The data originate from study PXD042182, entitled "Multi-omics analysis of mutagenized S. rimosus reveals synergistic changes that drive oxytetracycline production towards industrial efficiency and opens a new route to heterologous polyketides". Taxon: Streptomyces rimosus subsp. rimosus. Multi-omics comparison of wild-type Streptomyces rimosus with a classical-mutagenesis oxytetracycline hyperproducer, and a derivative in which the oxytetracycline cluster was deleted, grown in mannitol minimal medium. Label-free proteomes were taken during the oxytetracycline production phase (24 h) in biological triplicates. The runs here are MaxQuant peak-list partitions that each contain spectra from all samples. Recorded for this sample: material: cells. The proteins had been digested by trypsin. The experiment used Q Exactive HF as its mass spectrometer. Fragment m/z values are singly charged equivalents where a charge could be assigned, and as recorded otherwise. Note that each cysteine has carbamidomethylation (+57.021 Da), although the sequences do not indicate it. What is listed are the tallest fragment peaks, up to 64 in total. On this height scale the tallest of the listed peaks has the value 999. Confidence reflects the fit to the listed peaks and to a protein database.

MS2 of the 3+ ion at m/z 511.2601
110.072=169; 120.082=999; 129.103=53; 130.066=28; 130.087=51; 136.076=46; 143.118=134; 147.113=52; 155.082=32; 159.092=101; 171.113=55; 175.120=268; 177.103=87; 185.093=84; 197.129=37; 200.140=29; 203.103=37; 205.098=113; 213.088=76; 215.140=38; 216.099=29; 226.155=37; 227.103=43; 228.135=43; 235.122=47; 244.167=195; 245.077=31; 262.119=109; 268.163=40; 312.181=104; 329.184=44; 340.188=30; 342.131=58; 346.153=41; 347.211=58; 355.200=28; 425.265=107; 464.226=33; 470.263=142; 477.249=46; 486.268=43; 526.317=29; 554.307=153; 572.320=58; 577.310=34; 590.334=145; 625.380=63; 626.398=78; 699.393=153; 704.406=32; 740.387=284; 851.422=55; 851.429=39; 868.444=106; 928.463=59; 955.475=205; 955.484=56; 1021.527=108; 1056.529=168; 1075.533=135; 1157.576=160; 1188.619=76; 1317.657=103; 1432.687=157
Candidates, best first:
#1 FGGITTSQWEIHR (99%)
Modifications: none
Calculated mass: 1530.7579 Da
Error: +0.4 ppm
Explained intensity: 59%
Bond coverage: 11 of 12
Protein: Phosphoenolpyruvate carboxylase (ppc, A0ABY3Z4W4)
Protein's organism: Streptomyces rimosus
Neutral mass: 1530.758 Da
Residues whose order the peaks leave open: F1-G2
Annotated peaks: 120.082 (imm. F) | 740.387 (y5) | 175.120 (y1) | 955.475 (y7) | 110.072 (imm. H) | 1056.529 (y8) | 1157.576 (y9) | 554.307 (y4) | 143.118 (GI-CO internal) | 205.098 (b2) | 262.119 (b3) | 425.265 (y3) | 868.444 (y6) | 312.181 (y2) | 159.092 (imm. W) | 177.103 (a2) | 185.093 (TT-H2O internal) | 171.113 (GI internal) | 851.422 (y6-NH3) | 329.184 (GGIT internal) | 228.135 (GGI internal) | 215.140 (IT internal) | 197.129 (IT-H2O internal) | 203.103 (TT internal) | 216.099 (SQ internal)